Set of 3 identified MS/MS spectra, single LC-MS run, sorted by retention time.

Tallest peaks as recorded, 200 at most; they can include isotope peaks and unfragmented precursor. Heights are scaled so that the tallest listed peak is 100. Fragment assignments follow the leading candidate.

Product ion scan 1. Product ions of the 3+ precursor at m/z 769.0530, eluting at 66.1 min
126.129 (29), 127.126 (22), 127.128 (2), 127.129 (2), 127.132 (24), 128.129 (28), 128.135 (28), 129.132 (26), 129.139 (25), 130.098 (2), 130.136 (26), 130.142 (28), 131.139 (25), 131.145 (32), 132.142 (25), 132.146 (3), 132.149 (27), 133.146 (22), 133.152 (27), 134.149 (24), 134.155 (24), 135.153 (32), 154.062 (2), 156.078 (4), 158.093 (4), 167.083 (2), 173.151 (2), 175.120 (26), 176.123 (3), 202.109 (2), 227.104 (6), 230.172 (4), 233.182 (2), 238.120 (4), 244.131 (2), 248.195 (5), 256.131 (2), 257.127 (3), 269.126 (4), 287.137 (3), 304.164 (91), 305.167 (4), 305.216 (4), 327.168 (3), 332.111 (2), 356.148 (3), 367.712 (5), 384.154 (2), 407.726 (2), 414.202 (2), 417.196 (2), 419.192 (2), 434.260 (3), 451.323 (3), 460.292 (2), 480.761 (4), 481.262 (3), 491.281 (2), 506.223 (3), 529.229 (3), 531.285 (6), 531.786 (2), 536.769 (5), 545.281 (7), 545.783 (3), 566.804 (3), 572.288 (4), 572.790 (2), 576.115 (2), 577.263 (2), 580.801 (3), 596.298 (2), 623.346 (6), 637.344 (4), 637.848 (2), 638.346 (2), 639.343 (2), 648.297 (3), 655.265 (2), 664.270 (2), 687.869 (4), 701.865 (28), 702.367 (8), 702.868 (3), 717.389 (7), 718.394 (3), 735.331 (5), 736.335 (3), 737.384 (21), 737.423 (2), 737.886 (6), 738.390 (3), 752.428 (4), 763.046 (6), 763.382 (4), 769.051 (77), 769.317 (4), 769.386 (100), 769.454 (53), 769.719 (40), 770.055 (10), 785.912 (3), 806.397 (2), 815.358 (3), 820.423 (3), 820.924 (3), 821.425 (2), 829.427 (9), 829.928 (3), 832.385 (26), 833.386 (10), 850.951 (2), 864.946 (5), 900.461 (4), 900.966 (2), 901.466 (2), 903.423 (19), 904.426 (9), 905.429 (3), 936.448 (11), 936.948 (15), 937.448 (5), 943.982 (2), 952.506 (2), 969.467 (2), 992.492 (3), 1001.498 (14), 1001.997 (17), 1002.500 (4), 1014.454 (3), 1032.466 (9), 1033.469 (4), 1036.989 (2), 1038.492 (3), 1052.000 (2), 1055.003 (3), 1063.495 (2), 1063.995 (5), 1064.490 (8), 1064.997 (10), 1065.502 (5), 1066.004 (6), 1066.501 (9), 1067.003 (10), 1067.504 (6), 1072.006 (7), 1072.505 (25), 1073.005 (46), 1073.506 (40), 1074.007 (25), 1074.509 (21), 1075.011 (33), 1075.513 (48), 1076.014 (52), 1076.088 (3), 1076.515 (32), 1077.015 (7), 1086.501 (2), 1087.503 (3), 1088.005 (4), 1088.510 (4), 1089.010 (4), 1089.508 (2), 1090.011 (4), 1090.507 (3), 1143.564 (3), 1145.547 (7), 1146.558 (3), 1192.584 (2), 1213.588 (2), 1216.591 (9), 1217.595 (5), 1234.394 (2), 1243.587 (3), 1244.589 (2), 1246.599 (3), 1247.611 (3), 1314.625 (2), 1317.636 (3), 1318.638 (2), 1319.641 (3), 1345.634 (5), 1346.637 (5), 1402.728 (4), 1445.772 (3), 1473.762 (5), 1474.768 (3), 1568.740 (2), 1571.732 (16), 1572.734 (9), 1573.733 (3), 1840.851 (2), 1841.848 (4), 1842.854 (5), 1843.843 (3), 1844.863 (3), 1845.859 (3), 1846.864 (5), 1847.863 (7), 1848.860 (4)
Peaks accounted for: 175.12 -> y1+ +R; 304.16 -> y2+ +E; 419.19 -> y3+ +D; 506.22 -> y4+ +S; 577.26 -> y5+ +A; 648.30 -> y6+ +A; 735.33 -> y7+ +S; 832.39 -> y8+ +P; 903.42 -> y9+ +A; 1032.47 -> y10+ +E; 1145.55 -> y11+ +L; 1216.59 -> y12+ +A; 1345.63 -> y13+ +E; 1571.73 -> y15+ +PE; 936.45 -> y18++ +GSR; 434.26 -> b1+ +(tmtpro)-E; 491.28 -> b2+ +G; 367.71 -> b4++ +SR; 480.76 -> b6++ +PE; 545.28 -> b7++ +E; 580.80 -> b8++ +A; 637.34 -> b9++ +L; 1402.73 -> b10+ +E; 701.87 -> b10++; 1473.76 -> b11+ +A; 737.38 -> b11++; 785.91 -> b12++ +P; 829.43 -> b13++ +S; 864.95 -> b14++ +A; 900.46 -> b15++ +A; 943.98 -> b16++ +S; 1001.50 -> b17++ +D; 158.09 -> y1-NH3+; 287.14 -> y2-NH3+; 815.36 -> y8-NH3+; 1014.45 -> y10-H2O+; 717.39 -> b4-NH3+; 407.73 -> b5-NH3++; 536.77 -> b7-NH3++; 1143.56 -> b8-NH3+; 572.29 -> b8-NH3++; 820.42 -> b13-H2O++; 992.49 -> b17-H2O++; 1445.77 -> a11+; 763.05 -> prec-H2O+++; 769.05 -> prec+++; 227.10 -> PE internal; 238.12 -> APS-H2O internal; 256.13 -> APS internal; 327.17 -> APSA internal; 332.11 -> SDE internal; 356.15 -> PEE internal; 414.20 -> PSAAS internal; 529.23 -> PSAASD internal; 305.22 -> intact tag; 126.13 -> reporter; 127.13 -> reporter; 127.13 -> reporter; 127.13 -> reporter; 127.13 -> reporter; 128.13 -> reporter; 128.14 -> reporter; 129.13 -> reporter; 129.14 -> reporter; 130.14 -> reporter; 130.14 -> reporter; 131.14 -> reporter; 131.15 -> reporter; 132.14 -> reporter; 132.15 -> reporter; 132.15 -> reporter; 133.15 -> reporter; 133.15 -> reporter; 134.15 -> reporter; 134.16 -> reporter; 135.15 -> reporter; 176.12 -> y1+ iso1; 305.17 -> y2+ iso1; 481.26 -> b6++ iso1; 545.78 -> b7++ iso1; 572.79 -> b8-NH3++ iso1; 637.85 -> b9++ iso1; 638.35 -> b9++ iso2; 702.37 -> b10++ iso1; 702.87 -> b10++ iso2; 718.39 -> b4-NH3+ iso1; 736.34 -> y7+ iso1; 737.89 -> b11++ iso1; 738.39 -> b11++ iso2; 763.38 -> prec-H2O+++ iso1; 769.39 -> prec+++ iso1; 769.72 -> prec+++ iso2; 770.06 -> prec+++ iso3; 820.92 -> b13-H2O++ iso1; 821.43 -> b13-H2O++ iso2; 829.93 -> b13++ iso1; 833.39 -> y8+ iso1; 900.97 -> b15++ iso1; 901.47 -> b15++ iso2; 904.43 -> y9+ iso1; 905.43 -> y9+ iso2; 936.95 -> y18++ iso1; 937.45 -> y18++ iso2; 1002.00 -> b17++ iso1; 1002.50 -> b17++ iso2; 1033.47 -> y10+ iso1; 1146.56 -> y11+ iso1; 1217.60 -> y12+ iso1; 1346.64 -> y13+ iso1; 1474.77 -> b11+ iso1; 1572.73 -> y15+ iso1; 1573.73 -> y15+ iso2
Proposed peptide: (tmtpro)-EGSRPEEALEAPSAASDER
Confidence: confident, 99%

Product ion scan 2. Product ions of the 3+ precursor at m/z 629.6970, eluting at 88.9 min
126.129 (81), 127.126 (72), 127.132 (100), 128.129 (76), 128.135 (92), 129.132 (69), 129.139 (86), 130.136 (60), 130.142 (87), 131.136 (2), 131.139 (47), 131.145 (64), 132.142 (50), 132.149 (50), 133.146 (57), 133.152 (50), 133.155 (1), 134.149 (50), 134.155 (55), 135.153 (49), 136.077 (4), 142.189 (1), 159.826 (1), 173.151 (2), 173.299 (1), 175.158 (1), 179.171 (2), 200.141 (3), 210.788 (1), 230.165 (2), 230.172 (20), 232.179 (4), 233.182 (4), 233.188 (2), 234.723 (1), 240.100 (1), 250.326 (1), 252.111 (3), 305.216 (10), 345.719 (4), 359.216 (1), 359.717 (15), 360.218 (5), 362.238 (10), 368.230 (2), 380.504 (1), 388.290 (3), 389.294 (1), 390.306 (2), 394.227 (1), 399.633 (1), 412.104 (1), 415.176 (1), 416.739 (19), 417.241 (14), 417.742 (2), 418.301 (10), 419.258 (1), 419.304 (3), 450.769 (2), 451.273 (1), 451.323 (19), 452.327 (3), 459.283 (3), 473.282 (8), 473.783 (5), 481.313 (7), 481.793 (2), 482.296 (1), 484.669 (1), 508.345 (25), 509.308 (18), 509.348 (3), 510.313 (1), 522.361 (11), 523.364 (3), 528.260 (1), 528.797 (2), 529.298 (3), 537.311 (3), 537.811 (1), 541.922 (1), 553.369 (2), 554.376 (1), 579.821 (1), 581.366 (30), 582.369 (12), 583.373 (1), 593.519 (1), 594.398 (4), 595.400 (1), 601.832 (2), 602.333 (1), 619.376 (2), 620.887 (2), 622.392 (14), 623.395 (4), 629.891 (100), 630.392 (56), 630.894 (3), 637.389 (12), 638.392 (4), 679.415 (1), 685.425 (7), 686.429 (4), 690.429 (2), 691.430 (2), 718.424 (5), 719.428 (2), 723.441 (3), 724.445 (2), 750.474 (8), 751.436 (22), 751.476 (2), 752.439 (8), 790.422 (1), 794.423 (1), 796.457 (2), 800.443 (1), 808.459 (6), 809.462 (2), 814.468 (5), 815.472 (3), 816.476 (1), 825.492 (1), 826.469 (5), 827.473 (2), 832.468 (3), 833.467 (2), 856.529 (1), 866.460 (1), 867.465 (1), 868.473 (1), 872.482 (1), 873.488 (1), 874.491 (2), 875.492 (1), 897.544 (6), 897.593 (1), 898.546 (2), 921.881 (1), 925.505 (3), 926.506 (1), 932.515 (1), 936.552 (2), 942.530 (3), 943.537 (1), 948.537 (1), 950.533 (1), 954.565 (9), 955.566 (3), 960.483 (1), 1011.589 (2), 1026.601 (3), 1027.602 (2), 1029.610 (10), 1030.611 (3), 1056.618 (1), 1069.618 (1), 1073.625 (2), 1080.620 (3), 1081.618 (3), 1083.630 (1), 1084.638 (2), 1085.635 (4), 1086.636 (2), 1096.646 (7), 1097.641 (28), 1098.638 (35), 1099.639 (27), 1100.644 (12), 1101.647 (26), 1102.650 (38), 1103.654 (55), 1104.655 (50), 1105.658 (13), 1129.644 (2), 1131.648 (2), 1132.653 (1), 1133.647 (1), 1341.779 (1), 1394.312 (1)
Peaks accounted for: 451.32 -> y1+ +K(tmtpro); 522.36 -> y2+ +A; 685.43 -> y3+ +Y; 814.47 -> y4+ +E; 942.53 -> y5+ +Q; 418.30 -> b1+ +(tmtpro)-L; 581.37 -> b2+ +Y; 718.42 -> b3+ +H; 359.72 -> b3++; 832.47 -> b4+ +N; 416.74 -> b4++; 473.28 -> b5++ +L; 537.31 -> b6++ +Q; 601.83 -> b7++ +E; 796.46 -> y4-H2O+; 925.51 -> y5-NH3+; 528.80 -> b6-NH3++; 390.31 -> a1+; 553.37 -> a2+; 690.43 -> a3+; 415.18 -> YHN internal; 528.26 -> YHNL internal; 136.08 -> imm Y; 305.22 -> intact tag; 126.13 -> reporter; 127.13 -> reporter; 127.13 -> reporter; 128.13 -> reporter; 128.14 -> reporter; 129.13 -> reporter; 129.14 -> reporter; 130.14 -> reporter; 130.14 -> reporter; 131.14 -> reporter; 131.14 -> reporter; 131.15 -> reporter; 132.14 -> reporter; 132.15 -> reporter; 133.15 -> reporter; 133.15 -> reporter; 133.16 -> reporter; 134.15 -> reporter; 134.16 -> reporter; 135.15 -> reporter; 360.22 -> b3++ iso1; 417.24 -> b4++ iso1; 417.74 -> b4++ iso2; 419.30 -> b1+ iso1; 452.33 -> y1+ iso1; 473.78 -> b5++ iso1; 523.36 -> y2+ iso1; 537.81 -> b6++ iso1; 554.38 -> a2+ iso1; 582.37 -> b2+ iso1; 583.37 -> b2+ iso2; 602.33 -> b7++ iso1; 686.43 -> y3+ iso1; 719.43 -> b3+ iso1; 815.47 -> y4+ iso1; 816.48 -> y4+ iso2; 833.47 -> b4+ iso1; 926.51 -> y5-NH3+ iso1; 943.54 -> y5+ iso1
Proposed peptide: (tmtpro)-LYHNLQEYAK(tmtpro)
Confidence: confident, 99%

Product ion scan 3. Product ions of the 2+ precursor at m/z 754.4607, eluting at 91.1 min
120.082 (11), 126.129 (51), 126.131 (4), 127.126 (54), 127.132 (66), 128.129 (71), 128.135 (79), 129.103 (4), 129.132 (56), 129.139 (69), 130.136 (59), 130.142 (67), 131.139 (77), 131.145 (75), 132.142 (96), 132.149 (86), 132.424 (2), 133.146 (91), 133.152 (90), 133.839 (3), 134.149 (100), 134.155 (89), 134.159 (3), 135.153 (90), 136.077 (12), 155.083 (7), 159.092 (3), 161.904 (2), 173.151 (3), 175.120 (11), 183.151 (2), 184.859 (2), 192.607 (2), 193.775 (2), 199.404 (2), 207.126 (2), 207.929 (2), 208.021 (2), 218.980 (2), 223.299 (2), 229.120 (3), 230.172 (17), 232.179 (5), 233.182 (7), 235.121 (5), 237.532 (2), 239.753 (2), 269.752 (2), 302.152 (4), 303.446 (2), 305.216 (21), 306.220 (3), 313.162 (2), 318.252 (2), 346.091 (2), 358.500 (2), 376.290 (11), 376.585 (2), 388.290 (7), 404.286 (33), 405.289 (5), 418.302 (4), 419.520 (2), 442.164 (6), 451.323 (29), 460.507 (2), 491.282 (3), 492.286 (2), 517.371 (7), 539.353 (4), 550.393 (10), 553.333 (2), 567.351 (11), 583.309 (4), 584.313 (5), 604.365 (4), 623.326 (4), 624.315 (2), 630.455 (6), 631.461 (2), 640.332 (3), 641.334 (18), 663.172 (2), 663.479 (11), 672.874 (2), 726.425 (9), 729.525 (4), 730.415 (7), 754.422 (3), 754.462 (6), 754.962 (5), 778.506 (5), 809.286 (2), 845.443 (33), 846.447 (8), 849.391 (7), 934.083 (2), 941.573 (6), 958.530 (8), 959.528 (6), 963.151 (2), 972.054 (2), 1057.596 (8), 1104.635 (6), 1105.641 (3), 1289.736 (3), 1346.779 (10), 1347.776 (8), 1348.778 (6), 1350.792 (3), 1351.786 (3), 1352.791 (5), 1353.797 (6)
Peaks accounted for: 451.32 -> y1+ +K(tmtpro); 550.39 -> y2+ +V; 663.48 -> y3+ +L; 778.51 -> y4+ +D; 941.57 -> y5+ +Y; 1104.64 -> y6+ +Y; 404.29 -> b1+ +(tmtpro)-V; 567.35 -> b2+ +Y; 730.42 -> b3+ +Y; 845.44 -> b4+ +D; 958.53 -> b5+ +L; 1057.60 -> b6+ +V; 376.29 -> a1+; 539.35 -> a2+; 754.46 -> prec++; 229.12 -> DL internal; 442.16 -> YYD internal; 136.08 -> imm Y; 305.22 -> intact tag; 126.13 -> reporter; 126.13 -> reporter; 127.13 -> reporter; 127.13 -> reporter; 128.13 -> reporter; 128.14 -> reporter; 129.13 -> reporter; 129.14 -> reporter; 130.14 -> reporter; 130.14 -> reporter; 131.14 -> reporter; 131.15 -> reporter; 132.14 -> reporter; 132.15 -> reporter; 133.15 -> reporter; 133.15 -> reporter; 134.15 -> reporter; 134.16 -> reporter; 134.16 -> reporter; 135.15 -> reporter; 306.22 -> intact tag iso1; 405.29 -> b1+ iso1; 754.96 -> prec++ iso1; 846.45 -> b4+ iso1; 959.53 -> b5+ iso1; 1105.64 -> y6+ iso1
Proposed peptide: (tmtpro)-VYYDLVK(tmtpro)
Confidence: confident, 99%

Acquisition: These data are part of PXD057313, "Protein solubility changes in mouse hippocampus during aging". The sample material stems from Mus musculus. The sample: run type: fraction series; material: hippocampus; fraction: 7. The enzyme used for digestion was trypsin. The mass spectrometer used was Orbitrap Exploris 480, with HCD as the fragmentation method.